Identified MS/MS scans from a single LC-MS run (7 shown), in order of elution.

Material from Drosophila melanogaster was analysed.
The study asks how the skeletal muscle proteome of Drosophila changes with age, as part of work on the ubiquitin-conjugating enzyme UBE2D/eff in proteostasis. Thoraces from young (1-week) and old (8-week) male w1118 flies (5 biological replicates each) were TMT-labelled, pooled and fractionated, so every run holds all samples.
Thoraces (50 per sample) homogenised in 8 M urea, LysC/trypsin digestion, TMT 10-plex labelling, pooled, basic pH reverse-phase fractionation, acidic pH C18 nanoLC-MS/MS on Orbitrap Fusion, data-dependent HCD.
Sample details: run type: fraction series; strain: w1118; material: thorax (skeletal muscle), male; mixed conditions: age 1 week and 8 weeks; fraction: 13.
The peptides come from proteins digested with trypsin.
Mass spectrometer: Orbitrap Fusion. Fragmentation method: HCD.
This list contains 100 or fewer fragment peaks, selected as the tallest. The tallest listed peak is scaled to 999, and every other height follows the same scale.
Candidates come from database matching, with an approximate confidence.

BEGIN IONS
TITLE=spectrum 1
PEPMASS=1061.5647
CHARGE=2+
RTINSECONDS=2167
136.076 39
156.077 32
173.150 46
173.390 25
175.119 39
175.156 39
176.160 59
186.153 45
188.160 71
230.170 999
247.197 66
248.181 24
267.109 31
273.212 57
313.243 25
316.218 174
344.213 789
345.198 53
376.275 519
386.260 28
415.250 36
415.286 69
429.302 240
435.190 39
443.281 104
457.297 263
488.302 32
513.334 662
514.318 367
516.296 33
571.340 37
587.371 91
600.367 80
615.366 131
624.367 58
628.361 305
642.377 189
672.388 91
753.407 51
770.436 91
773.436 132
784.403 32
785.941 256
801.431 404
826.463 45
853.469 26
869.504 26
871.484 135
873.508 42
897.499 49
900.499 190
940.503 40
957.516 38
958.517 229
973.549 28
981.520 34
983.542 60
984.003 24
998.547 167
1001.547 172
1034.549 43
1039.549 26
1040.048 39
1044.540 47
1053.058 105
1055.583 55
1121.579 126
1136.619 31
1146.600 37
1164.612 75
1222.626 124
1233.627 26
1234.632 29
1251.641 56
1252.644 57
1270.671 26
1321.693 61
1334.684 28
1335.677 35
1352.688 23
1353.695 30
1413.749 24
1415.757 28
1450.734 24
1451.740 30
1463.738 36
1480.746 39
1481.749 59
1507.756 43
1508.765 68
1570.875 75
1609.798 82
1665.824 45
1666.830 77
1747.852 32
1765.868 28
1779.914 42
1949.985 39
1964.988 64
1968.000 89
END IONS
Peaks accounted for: 376.275 y1 +K[TMT6plex], 513.334 y2 +H, 642.377 y3 +E, 770.436 y4 +Q, 871.484 y5 +T, 958.517 y6 +S, 1121.579 y7 +Y, 1222.626 y8 +T, 1321.693 y9 +V, 1450.734 y10 +E, 1507.756 y11 +G, 1665.824 y13 +GT, 344.213 b1 +[TMT6plex]-N, 457.297 b2 +L, 514.318 b3 +G, 615.366 b4 +T, 672.388 b5 +G, 801.431 b6 +E, 900.499 b7 +V, 1001.547 b8 +T, 1164.612 b9 +Y, 1251.641 b10 +S, 1352.688 b11 +T, 1480.746 b12 +Q, 1609.798 b13 +E, 624.367 y3-H2O, 753.407 y4-NH3, 853.469 y5-H2O, 940.503 y6-H2O, 784.403 b6-NH3, 983.542 b8-H2O, 1146.600 b9-H2O, 1233.627 b10-H2O, 1334.684 b11-H2O, 316.218 a1, 429.302 a2, 587.371 a4, 773.436 a6, 973.549 a8, 1136.619 a9, 1053.058 precursor-NH3++, 267.109 int(EH), 136.076 Imm-Y, 230.170 whole tag, 1234.632 b10-H2O M+1, 1252.644 b10 M+1, 1335.677 b11-H2O M+1, 1353.695 b11 M+1, 1451.740 y10 M+1, 1481.749 b12 M+1, 1508.765 y11 M+1, 1666.830 y13 M+1
Proposed peptide: [TMT6plex]-NLGTGEVTYSTQEHK[TMT6plex]
Posterior probability: 0.99
Elemental formula: C86[13C]8H150N22[15N]2O31
Precursor error: +1.9 ppm
From protein: Protein 4.1 homolog (cora, Q9V8R9)
Taxon: Drosophila melanogaster

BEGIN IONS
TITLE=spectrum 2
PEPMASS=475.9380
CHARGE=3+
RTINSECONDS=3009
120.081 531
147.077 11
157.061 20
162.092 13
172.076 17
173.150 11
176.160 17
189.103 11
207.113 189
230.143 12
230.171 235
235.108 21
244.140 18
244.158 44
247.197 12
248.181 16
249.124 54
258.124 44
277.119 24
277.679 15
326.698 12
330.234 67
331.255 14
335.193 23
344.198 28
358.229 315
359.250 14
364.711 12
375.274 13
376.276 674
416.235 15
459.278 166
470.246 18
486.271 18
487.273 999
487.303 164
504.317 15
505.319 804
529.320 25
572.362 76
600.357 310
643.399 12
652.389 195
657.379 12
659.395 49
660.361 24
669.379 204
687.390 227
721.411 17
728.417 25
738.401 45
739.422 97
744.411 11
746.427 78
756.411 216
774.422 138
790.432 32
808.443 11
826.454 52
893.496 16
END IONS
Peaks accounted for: 376.276 y1 +K[TMT6plex], 505.319 y2 +E, 652.389 y3 +F, 326.698 y3++, 739.422 y4 +S, 826.454 y5 +S, 358.229 b1 +[TMT6plex]-Q, 487.273 b2 +E, 600.357 b3 +L, 687.390 b4 +S, 774.422 b5 +S, 359.250 y1-NH3, 244.158 y2-H2O++, 721.411 y4-H2O, 808.443 y5-H2O, 470.246 b2-NH3, 669.379 b4-H2O, 756.411 b5-H2O, 330.234 a1, 459.278 a2, 572.362 a3, 659.395 a4, 746.427 a5, 207.113 int(SF-CO), 235.108 int(SF), 249.124 int(FE-CO), 277.119 int(FE), 120.081 Imm-F, 230.171 whole tag
Proposed peptide: [TMT6plex]-QELSSFEK[TMT6plex]
Posterior probability: 0.99
Elemental formula: C58[13C]8H106N12[15N]2O20
Precursor error: +0.3 ppm

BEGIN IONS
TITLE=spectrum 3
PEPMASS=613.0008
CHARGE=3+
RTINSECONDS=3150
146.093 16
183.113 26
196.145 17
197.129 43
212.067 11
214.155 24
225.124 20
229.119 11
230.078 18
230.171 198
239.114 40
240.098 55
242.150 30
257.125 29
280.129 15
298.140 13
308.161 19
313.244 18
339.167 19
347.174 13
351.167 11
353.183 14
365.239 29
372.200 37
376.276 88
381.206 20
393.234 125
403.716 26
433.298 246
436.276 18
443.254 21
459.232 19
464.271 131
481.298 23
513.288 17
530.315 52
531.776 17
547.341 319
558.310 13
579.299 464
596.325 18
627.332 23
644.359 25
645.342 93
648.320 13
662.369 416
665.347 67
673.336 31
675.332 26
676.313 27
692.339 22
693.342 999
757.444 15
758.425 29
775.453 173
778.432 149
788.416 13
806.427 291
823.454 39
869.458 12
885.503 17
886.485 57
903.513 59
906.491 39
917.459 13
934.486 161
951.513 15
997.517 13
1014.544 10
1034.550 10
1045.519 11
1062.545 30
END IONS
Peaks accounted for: 376.276 y1 +K[TMT6plex], 433.298 y2 +G, 547.341 y3 +N, 662.369 y4 +D, 775.453 y5 +L, 903.513 y6 +Q, 393.234 b1 +[TMT6plex]-Y, 464.271 b2 +A, 579.299 b3 +D, 693.342 b4 +N, 806.427 b5 +L, 934.486 b6 +Q, 1062.545 b7 +Q, 530.315 y3-NH3, 644.359 y4-H2O, 645.342 y4-NH3, 757.444 y5-H2O, 758.425 y5-NH3, 885.503 y6-H2O, 886.485 y6-NH3, 443.254 y6-H2O++, 1014.544 y7-NH3, 675.332 b4-H2O, 676.313 b4-NH3, 788.416 b5-H2O, 917.459 b6-NH3, 1045.519 b7-NH3, 365.239 a1, 436.276 a2, 665.347 a4, 778.432 a5, 906.491 a6, 1034.550 a7, 214.155 int(LQ-CO), 229.119 int(LD), 230.078 int(DN), 242.150 int(LQ), 257.125 int(QQ), 230.171 whole tag
Proposed peptide: [TMT6plex]-YADNLQQLDNGK[TMT6plex]
Posterior probability: 0.99
Elemental formula: C74[13C]8H131N19[15N]2O26
Precursor error: +1.2 ppm
From protein: Ubiquitin carboxyl-terminal hydrolase (Usp5, Q9VZU7)
Taxon: Drosophila melanogaster

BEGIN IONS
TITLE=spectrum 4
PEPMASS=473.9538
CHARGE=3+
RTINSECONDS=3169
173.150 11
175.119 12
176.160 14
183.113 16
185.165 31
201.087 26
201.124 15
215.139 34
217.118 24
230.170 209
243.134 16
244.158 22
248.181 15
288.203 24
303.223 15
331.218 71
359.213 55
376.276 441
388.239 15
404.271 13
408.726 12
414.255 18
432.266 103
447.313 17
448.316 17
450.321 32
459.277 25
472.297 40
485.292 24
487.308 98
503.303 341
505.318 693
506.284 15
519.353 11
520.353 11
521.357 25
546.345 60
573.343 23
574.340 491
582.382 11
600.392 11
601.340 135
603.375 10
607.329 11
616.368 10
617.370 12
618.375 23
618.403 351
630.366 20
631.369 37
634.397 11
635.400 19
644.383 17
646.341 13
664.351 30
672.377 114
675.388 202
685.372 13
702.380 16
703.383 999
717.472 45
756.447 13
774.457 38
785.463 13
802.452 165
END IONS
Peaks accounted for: 376.276 y1 +K[TMT6plex], 505.318 y2 +E, 618.403 y3 +L, 717.472 y4 +V, 459.277 y6++ +AE, 331.218 b1 +[TMT6plex]-T, 432.266 b2 +T, 503.303 b3 +A, 574.340 b4 +A, 703.383 b5 +E, 802.452 b6 +V, 487.308 y2-H2O, 244.158 y2-H2O++, 600.392 y3-H2O, 414.255 b2-H2O, 485.292 b3-H2O, 685.372 b5-H2O, 303.223 a1, 404.271 a2, 546.345 a4, 675.388 a5, 774.457 a6, 201.087 int(AE), 215.139 int(LE-CO), 243.134 int(LE), 230.170 whole tag
Proposed peptide: [TMT6plex]-TTAAEVLEK[TMT6plex]
Posterior probability: 0.99
Elemental formula: C57[13C]8H112N12[15N]2O20
Precursor error: +0.7 ppm
From protein: Nuclear protein MDM1 (Dmel\CG17816, A8JQV2)
Taxon: Drosophila melanogaster

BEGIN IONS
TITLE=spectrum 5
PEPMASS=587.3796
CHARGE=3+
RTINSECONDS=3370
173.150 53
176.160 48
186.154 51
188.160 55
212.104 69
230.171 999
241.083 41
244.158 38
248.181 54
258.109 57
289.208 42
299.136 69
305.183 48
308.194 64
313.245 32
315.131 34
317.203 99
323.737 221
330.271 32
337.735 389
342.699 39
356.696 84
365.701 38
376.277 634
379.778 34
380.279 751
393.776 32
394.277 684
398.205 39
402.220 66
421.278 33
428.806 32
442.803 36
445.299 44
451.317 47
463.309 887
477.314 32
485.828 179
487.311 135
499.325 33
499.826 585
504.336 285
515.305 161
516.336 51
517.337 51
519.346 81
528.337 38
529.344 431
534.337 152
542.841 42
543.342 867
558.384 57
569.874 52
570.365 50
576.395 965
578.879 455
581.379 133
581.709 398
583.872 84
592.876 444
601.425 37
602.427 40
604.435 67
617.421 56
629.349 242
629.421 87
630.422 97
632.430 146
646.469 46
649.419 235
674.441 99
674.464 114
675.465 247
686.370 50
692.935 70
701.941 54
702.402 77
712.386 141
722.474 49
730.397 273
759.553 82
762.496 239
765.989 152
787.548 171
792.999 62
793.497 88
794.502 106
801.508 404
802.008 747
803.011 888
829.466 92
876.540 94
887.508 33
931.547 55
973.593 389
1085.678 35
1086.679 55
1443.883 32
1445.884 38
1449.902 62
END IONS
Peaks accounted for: 376.277 y1 +K[TMT6plex], 463.309 y2 +S, 576.395 y3 +L, 675.465 y4 +V, 762.496 y5 +S, 876.540 y6 +N, 973.593 y7 +P, 1086.679 y8 +L, 722.474 y9++ +K[TMT6plex], 317.203 b1 +[TMT6plex]-S, 674.464 b2 +K[TMT6plex], 337.735 b2++, 787.548 b3 +L, 394.277 b3++, 442.803 b4++ +P, 499.826 b5++ +N, 1085.678 b6 +S, 543.342 b6++, 592.876 b7++ +V, 649.419 b8++ +L, 692.935 b9++ +S, 445.299 y2-H2O, 558.384 y3-H2O, 534.337 b6-H2O++, 583.872 b7-H2O++, 289.208 a1, 646.469 a2, 759.553 a3, 581.379 precursor-H2O+++, 581.709 precursor-NH3+++, 212.104 int(PN), 299.136 int(PNS), 398.205 int(PNSV), 230.171 whole tag
Proposed peptide: [TMT6plex]-SK[TMT6plex]LPNSVLSK[TMT6plex]
Posterior probability: 0.99
Elemental formula: C71[13C]12H145N16[15N]3O21
Precursor error: -0.4 ppm
Likely co-fragmented peptide: [TMT6plex]-DGLNTVQEGLQK[TMT6plex], charge 3, m/z 587.34; its peaks: 402.220 b2, 504.336 y2, 515.305 b3, 617.421 y3, 629.349 b4, 674.441 y4, 730.397 b5, 829.466 b6, 931.547 y6

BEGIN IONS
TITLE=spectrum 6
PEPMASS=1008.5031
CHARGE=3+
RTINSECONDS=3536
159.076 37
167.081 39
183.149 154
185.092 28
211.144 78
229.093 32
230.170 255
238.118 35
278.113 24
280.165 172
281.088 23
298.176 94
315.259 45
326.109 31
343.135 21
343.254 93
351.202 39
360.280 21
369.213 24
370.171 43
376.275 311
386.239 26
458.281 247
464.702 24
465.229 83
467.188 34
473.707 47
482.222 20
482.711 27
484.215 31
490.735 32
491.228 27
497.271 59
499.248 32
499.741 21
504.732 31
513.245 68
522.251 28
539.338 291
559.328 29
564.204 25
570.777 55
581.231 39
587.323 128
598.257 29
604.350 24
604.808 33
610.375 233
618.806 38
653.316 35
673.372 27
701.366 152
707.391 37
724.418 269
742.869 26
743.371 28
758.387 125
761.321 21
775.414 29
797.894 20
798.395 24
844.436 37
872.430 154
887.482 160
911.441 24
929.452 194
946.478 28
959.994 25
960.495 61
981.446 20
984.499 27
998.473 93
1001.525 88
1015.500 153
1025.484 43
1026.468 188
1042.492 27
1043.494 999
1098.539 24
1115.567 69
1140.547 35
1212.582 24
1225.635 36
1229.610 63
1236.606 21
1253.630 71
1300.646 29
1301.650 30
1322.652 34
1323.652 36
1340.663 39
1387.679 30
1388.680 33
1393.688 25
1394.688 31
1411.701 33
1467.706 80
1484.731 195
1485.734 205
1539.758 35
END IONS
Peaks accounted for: 376.275 y1 +K[TMT6plex], 539.338 y2 +Y, 610.375 y3 +A, 724.418 y4 +N, 887.482 y5 +Y, 1001.525 y6 +N, 1115.567 y7 +N, 1229.610 y8 +N, 1300.646 y9 +A, 1387.679 y10 +S, 1484.731 y11 +P, 742.869 y11++, 343.254 b1 +[TMT6plex]-I, 458.281 b2 +D, 587.323 b3 +E, 701.366 b4 +N, 758.387 b5 +G, 872.430 b6 +N, 929.452 b7 +G, 1043.494 b8 +N, 1140.547 b9 +P, 1253.630 b10 +L, 1340.663 b11 +S, 1411.701 b12 +A, 1539.758 b13 +Q, 707.391 y4-NH3, 984.499 y6-NH3, 1098.539 y7-NH3, 1212.582 y8-NH3, 1467.706 y11-NH3, 797.894 y12-H2O++, 911.441 b7-H2O, 1025.484 b8-H2O, 1026.468 b8-NH3, 1236.606 b10-NH3, 1322.652 b11-H2O, 1393.688 b12-H2O, 315.259 a1, 559.328 a3, 673.372 a4, 844.436 a6, 1015.500 a8, 1225.635 a10, 159.076 int(SA), 167.081 int(PS-H2O), 183.149 int(PL-CO), 185.092 int(PS), 211.144 int(PL), 229.093 int(NN), 278.113 int(NY), 280.165 int(PLS-H2O), 298.176 int(PLS), 343.135 int(NNN), 369.213 int(PLSA), 370.171 int(PSAN), 484.215 int(PSANN), 497.271 int(PLSAQ), 598.257 int(PSANNN), 230.170 whole tag, 743.371 y11++ M+1, 798.395 y12-H2O++ M+1, 1301.650 y9 M+1, 1323.652 b11-H2O M+1, 1388.680 y10 M+1, 1394.688 b12-H2O M+1, 1485.734 y11 M+1
Proposed peptide: [TMT6plex]-IDENGNGNPLSAQPSANNNYNAYK[TMT6plex]
Posterior probability: 0.99
Elemental formula: C123[13C]8H201N35[15N]2O45
Precursor error: +2.9 ppm
From protein: GH10642p (hebe, Q7K568)
Taxon: Drosophila melanogaster

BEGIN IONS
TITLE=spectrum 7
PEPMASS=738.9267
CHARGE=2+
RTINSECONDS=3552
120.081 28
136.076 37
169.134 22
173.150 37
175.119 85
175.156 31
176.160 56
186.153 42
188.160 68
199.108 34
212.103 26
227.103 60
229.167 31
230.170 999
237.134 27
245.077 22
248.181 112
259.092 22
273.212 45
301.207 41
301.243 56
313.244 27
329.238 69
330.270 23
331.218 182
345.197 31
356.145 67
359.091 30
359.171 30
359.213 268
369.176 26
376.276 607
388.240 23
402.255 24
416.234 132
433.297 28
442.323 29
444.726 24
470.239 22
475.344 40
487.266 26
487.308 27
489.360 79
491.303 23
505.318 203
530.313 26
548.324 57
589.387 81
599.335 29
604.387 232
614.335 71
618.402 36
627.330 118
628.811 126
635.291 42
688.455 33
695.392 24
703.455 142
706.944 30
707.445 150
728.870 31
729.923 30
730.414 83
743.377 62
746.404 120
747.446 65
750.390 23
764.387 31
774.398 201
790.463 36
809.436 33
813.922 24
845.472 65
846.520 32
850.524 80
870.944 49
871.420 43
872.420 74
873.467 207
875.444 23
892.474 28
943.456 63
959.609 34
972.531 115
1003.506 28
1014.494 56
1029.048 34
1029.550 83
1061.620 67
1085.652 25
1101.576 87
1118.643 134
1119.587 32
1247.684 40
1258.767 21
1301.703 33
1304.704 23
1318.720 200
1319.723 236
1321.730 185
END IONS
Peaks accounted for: 376.276 y1 +K[TMT6plex], 505.318 y2 +E, 604.387 y3 +V, 703.455 y4 +V, 850.524 y5 +F, 1061.620 y7 +PN, 1118.643 y8 +G, 359.213 b1 +[TMT6plex]-E, 416.234 b2 +G, 627.330 b4 +PN, 774.398 b5 +F, 873.467 b6 +V, 972.531 b7 +V, 1101.576 b8 +E, 487.308 y2-H2O, 331.218 a1, 388.240 a2, 599.335 a4, 746.404 a5, 845.472 a6, 729.923 precursor-H2O++, 730.414 precursor-NH3++, 359.171 int(PNF), 120.081 Imm-F, 230.170 whole tag
Proposed peptide: [TMT6plex]-EGPNFVVEK[TMT6plex]
Posterior probability: 0.99
Elemental formula: C62[13C]8H111N13[15N]2O19
Precursor error: -0.1 ppm
From protein: Probable cytochrome P450 28a5 (Cyp28a5, Q9V419)
Taxon: Drosophila melanogaster